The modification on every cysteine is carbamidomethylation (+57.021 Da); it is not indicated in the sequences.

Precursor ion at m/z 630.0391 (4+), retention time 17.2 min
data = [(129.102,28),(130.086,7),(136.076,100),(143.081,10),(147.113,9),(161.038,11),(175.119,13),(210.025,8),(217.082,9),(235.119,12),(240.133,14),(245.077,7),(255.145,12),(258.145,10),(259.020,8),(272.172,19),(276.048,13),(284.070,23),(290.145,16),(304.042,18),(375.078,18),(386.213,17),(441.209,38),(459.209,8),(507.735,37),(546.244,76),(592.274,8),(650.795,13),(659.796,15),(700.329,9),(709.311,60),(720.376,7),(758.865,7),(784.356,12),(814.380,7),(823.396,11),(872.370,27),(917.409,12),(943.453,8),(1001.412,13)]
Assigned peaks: [(136.076, "imm(Y)"), (175.119, "y1"), (217.082, "int SE"), (240.133, "b2-H2O"), (255.145, "y2-NH3"), (258.145, "b2"), (272.172, "y2"), (386.213, "y3"), (546.244, "y4"), (650.795, "b11-H2O 2+"), (659.796, "b11 2+"), (700.329, "b12-H2O 2+"), (709.311, "y5"), (758.865, "b13 2+"), (814.380, "b14-H2O 2+"), (823.396, "b14 2+"), (872.370, "y6"), (1001.412, "y7")]
Plausible peptides:
1. EKTKEEYGHSEVVEYYCNPR | 90%
PTMs: only the fixed ones
Theoretical neutral mass: 2516.1278 Da
Share of listed intensity explained: 58%
Bond coverage: 9 of 19
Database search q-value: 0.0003
Source protein: Complement factor H (CFH, P08603)
Protein positions: 643-662
Species: Homo sapiens
Precursor neutral mass: 2516.127 Da

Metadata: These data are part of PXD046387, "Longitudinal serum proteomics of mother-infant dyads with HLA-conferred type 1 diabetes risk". Taxon: Homo sapiens. Sample conditions: material: serum; clinical group: HLA-conferred type 1 diabetes risk. The enzyme used for digestion was trypsin. Instrument and fragmentation method: Q Exactive HF, HCD.